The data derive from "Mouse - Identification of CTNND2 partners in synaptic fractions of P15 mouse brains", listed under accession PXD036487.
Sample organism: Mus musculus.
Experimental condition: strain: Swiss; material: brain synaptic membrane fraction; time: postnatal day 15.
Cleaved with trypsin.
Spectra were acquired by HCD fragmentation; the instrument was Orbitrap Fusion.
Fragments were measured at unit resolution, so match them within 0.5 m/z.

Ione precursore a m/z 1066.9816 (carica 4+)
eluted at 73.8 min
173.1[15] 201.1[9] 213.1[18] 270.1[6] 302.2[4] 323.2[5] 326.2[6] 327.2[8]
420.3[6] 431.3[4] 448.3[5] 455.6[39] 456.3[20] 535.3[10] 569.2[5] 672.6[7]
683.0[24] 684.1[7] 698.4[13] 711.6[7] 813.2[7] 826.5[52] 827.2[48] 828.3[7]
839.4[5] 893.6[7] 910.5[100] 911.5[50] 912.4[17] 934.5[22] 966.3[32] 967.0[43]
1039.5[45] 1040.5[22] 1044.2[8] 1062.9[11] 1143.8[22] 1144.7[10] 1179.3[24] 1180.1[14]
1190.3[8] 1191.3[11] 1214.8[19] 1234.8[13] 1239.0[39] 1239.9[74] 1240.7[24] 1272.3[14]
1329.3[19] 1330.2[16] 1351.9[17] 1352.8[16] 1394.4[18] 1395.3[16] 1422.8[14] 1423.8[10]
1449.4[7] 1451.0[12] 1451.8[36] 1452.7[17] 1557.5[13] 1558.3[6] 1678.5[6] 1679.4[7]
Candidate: SLPEHFQAEPYGLEDDTRSLAADDEGGPDLEPDYSTATR
Match confidence: 0.99
Other possibilities: none close
PTMs: none; Monoisotopic mass: 4263.8992 Da; Mass error: -0.5 ppm; From protein: Splicing regulator ARVCF (Arvcf, P98203); Neutral mass: 4263.897 Da; Stretches of unproven order: S1-L2, P3-H5, F6-Q7, A8-L20, D24-E25, P28-D29, L30-D33, T36-R39
Fragment ions:
173.1[15] [a_2] 201.1[9] [b_2] 213.1[18] [none] 270.1[6] [a_3] 302.2[4] [none] 323.2[5] [none] 326.2[6] [none] 327.2[8] [none]
420.3[6] [b_7++] 431.3[4] [y_4-NH3] 448.3[5] [y_4] 455.6[39] [b_8++ or y_8++] 456.3[20] [none] 535.3[10] [y_5] 569.2[5] [none] 672.6[7] [none]
683.0[24] [y_12++] 684.1[7] [none] 698.4[13] [y_6] 711.6[7] [none] 813.2[7] [none] 826.5[52] [none] 827.2[48] [none] 828.3[7] [none]
839.4[5] [b_7] 893.6[7] [none] 910.5[100] [y_8 or b_8] 911.5[50] [none] 912.4[17] [none] 934.5[22] [none] 966.3[32] [none] 967.0[43] [none]
1039.5[45] [y_9 or b_9] 1040.5[22] [none] 1044.2[8] [none] 1062.9[11] [precursor-H2O++++] 1143.8[22] [b_20++] 1144.7[10] [none] 1179.3[24] [b_21++] 1180.1[14] [none]
1190.3[8] [none] 1191.3[11] [none] 1214.8[19] [b_22++] 1234.8[13] [y_34+++] 1239.0[39] [none] 1239.9[74] [none] 1240.7[24] [none] 1272.3[14] [b_23++]
1329.3[19] [none] 1330.2[16] [none] 1351.9[17] [none] 1352.8[16] [none] 1394.4[18] [b_25++] 1395.3[16] [none] 1422.8[14] [b_26++] 1423.8[10] [none]
1449.4[7] [none] 1451.0[12] [b_27++] 1451.8[36] [none] 1452.7[17] [none] 1557.5[13] [b_29++] 1558.3[6] [none] 1678.5[6] [none] 1679.4[7] [none]